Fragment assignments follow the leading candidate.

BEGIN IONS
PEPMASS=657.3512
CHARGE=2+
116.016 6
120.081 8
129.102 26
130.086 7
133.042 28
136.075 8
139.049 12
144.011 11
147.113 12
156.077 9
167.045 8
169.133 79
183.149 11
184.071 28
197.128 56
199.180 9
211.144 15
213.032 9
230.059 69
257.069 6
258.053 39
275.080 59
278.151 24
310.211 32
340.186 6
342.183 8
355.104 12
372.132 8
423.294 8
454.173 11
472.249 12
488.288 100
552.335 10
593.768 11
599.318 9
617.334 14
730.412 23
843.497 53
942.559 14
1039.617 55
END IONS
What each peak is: y1 147.11 | y2 278.15 | y4 488.29 | y5 617.33 | y6 730.41 | y7 843.50 | y8 942.56 | y9 1039.62 | b2 275.08 | b3 372.13 | y1-H2O 129.10 | y1-NH3 130.09 | y5-H2O 599.32 | b2-H2O 257.07 | b2-NH3 258.05 | b3-NH3 355.10 | b4-NH3 454.17 | a1 133.04 | internal PV-CO 169.13 | internal PI-CO 183.15 | internal PV 197.13 | internal PI 211.14 | internal PVL 310.21 | internal LEP 340.19 | internal PIM 342.18 | internal PVLL 423.29 | internal PVLLE 552.34
Best candidate: C[Carbamidomethyl]NPVLLEPIMK
Estimated confidence: 0.99
Next best: none
Elemental formula: C58H100N14O16S2
Monoisotopic mass: 1312.6883 Da
Precursor mass error: -0.4 ppm
Explained intensity: 79%
Stretches of unproven order: C1-N2, P8-I9

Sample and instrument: The proteins had been digested by trypsin. Note that the instrument was Q Exactive. Note that fragments of known charge are reported as if singly charged.